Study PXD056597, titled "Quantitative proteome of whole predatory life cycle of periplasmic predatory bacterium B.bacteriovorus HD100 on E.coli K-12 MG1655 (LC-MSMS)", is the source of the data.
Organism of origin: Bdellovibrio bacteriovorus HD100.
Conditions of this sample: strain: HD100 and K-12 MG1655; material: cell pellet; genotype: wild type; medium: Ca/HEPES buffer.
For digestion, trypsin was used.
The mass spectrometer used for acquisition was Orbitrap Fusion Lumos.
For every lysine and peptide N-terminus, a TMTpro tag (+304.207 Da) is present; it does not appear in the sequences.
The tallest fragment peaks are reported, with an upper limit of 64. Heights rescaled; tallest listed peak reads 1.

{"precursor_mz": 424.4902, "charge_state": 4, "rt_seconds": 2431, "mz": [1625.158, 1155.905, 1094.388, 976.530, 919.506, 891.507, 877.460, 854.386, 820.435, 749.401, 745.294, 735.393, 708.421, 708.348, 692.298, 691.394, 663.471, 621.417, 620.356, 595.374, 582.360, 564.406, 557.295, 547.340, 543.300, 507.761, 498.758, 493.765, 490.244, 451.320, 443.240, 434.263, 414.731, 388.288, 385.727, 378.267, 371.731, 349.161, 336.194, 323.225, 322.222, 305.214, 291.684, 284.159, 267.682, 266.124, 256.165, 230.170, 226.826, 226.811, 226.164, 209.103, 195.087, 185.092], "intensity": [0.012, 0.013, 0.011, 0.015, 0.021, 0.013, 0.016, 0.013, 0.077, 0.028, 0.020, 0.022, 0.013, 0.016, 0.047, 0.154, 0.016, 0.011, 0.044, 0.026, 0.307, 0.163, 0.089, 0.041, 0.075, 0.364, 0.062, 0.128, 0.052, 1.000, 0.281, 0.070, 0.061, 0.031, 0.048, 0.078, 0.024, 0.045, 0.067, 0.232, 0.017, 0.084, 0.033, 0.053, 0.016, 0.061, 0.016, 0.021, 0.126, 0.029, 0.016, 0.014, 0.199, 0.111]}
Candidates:
1) GHATVDEVMK (very strong)
Modifications: only the fixed ones
Error: -0.1 ppm
Share of listed intensity explained: 51%
Bond coverage: 6 of 9
Protein: Disulfide interchange protein (Bd0789, Q6MPQ8)
Position in protein: 117-126
Species: Bdellovibrio bacteriovorus
Neutral mass: 1693.932 Da
Marked peaks: y1+ 451.320 | b7++ 507.761 | y2+ 582.360 | b6++ 443.240 | b8++ 557.295 | whole tag 305.214 | b4++ 336.194 | b7-H2O++ 498.758 | b5++ 385.727 | y2++ 291.684 | y1++ 226.164 | int. HA 209.103